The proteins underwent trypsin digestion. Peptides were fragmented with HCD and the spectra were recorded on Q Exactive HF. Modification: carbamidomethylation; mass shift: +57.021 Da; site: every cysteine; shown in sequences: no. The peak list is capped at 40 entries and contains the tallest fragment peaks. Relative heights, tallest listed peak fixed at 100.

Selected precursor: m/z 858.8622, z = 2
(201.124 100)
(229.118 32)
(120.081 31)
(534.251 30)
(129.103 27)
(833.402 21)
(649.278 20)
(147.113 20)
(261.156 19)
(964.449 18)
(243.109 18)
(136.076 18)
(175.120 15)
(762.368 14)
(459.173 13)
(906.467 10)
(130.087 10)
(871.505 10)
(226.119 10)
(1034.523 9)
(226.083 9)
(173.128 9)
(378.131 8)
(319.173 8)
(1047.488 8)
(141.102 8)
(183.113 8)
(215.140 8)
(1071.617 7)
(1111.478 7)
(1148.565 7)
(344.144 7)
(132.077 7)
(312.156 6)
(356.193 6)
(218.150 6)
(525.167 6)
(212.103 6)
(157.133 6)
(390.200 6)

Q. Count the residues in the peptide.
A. Its length is 15 residues.

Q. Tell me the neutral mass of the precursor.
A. Result 1715.710 Da; calc: (m/z − 1.00728) × 2.

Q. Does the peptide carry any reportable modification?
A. Yes, record oxidation on M6.

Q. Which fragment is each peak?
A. 120.081 -> imm. F, 129.103 -> y1-H2O+, 130.087 -> y1-NH3+, 147.113 -> y1+, 201.124 -> a2+, 229.118 -> b2+, 261.156 -> y2+, 344.144 -> b3+, 378.131 -> DDF internal, 390.200 -> y3+, 459.173 -> b4+, 525.167 -> DDFM(ox) internal, 534.251 -> y5+, 649.278 -> y6+, 762.368 -> y7+, 833.402 -> y8+, 964.449 -> y9+, 1111.478 -> y10+

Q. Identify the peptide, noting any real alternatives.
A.
- DIDDFM(ox)MALDGSENK: highly likely, 95%

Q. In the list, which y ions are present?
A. y1, y2, y3, y5, y6, y7, y8, y9 and y10.

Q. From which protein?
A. Enolase (enol-1, Q27527, Caenorhabditis elegans), residues 89 to 103.

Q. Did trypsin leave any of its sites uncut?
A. The peptide contains none.